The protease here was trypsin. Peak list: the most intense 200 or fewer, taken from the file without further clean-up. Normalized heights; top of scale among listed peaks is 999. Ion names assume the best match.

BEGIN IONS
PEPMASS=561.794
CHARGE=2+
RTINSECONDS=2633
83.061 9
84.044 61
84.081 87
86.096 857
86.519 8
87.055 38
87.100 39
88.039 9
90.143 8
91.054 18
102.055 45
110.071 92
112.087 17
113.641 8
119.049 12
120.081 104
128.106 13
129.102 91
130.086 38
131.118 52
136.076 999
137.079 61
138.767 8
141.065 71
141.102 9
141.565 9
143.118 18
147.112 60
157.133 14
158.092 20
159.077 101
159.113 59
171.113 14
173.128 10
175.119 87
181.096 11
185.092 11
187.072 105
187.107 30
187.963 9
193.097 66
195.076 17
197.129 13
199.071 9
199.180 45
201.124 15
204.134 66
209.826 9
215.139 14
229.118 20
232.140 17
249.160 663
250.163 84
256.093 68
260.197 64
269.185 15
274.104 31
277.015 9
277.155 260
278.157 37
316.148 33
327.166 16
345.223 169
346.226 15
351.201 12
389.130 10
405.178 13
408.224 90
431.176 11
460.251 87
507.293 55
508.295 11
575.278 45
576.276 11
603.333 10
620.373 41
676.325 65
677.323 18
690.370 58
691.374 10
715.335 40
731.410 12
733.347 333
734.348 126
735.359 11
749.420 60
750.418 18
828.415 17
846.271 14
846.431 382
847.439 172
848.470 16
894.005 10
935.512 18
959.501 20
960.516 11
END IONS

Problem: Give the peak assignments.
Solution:
175.119: y1 +R
232.140: y2 +G
345.223: y3 +L
460.251: y4 +D
575.278: y5 +D
676.325: y6 +T
733.347: y7 +G
846.431: y8 +L
277.155: b2 +YL
158.092: y1-NH3
715.335: y7-H2O
828.415: y8-H2O
249.160: a2
141.065: internal GT-H2O
143.118: internal LG-CO
159.077: internal GT
171.113: internal LG
201.124: internal DL-CO
229.118: internal DL
256.093: internal GTD-H2O
274.104: internal GTD
389.130: internal GTDD
86.096: immonium L/I
88.039: immonium D
112.087: immonium R-NH3
136.076: immonium Y
87.100: immonium L/I iso1
137.079: immonium Y iso1
250.163: a2 iso1
278.157: b2 iso1
346.226: y3 iso1
576.276: y5 iso1
677.323: y6 iso1
734.348: y7 iso1
735.359: y7 iso2
847.439: y8 iso1

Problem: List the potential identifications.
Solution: YLLGTDDLGR (firm)